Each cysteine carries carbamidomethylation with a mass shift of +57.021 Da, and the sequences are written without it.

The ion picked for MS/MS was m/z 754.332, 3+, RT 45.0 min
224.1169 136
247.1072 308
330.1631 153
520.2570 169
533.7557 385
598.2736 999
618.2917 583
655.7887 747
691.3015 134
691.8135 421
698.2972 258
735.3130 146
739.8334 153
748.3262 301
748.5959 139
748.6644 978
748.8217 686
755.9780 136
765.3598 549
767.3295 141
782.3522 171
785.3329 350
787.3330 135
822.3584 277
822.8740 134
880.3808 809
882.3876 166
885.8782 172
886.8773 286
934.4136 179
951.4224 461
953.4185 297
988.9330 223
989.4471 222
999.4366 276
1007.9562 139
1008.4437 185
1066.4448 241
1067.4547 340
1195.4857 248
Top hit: FHEFHSPALEDADFENKPM (0.99)
Chemical formula: C102H141N25O32S
Theoretical neutral mass: 2259.9895 Da
Share of listed intensity explained: 81%
Bond coverage: 13 of 18
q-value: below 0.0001
From protein: EH domain-containing protein 4 (EHD4, Q9H223)
Location: 45-63
Organism: Homo sapiens
Observed mass: 2259.974 Da
Termini: one end was not made by the enzyme
Order not fixed by the main ion series: F1-H2, E3-H5, N16-K17, P18-M19
Peak annotations: {"y2": 247.1072, "b9(2+)": 533.7557, "b10(2+)": 598.2736, "y5": 618.2917, "b11(2+)": 655.7887, "b12(2+)": 691.3015, "b5": 698.2972, "b13-H2O(2+)": 739.8334, "prec-H2O(3+)": 748.3262, "prec-NH3(3+)": 748.6644, "b13(2+)": 748.8217, "y6": 765.3598, "b6-H2O": 767.3295, "y14(2+)": 782.3522, "b6": 785.3329, "b14(2+)": 822.3584, "y7": 880.3808, "b7": 882.3876, "b15(2+)": 886.8773, "y8-NH3": 934.4136, "y8": 951.4224, "b8": 953.4185, "y17(2+)": 988.9330, "b17-NH3(2+)": 999.4366, "b17(2+)": 1007.9562, "y9": 1066.4448, "y10": 1195.4857}

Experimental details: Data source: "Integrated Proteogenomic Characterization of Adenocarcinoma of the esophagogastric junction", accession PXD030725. Source organism: Homo sapiens. Digested with trypsin. Source instrument: autoflex.